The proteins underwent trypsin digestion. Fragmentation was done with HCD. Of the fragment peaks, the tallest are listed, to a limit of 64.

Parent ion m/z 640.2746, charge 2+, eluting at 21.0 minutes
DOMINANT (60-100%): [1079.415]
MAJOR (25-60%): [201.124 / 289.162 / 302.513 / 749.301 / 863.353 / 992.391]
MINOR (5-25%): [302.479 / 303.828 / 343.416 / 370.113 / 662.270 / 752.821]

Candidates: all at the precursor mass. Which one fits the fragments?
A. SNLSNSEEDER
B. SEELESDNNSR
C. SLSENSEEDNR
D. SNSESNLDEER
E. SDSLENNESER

C fits best. For the b and y ions, the match counts are 0 for A, 0 for B, 7 for C, 0 for D and 0 for E.

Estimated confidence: 99%
Peak labels: 201.124 b2; 289.162 y2; 662.270 y5; 749.301 y6; 863.353 y7; 992.391 y8; 1079.415 y9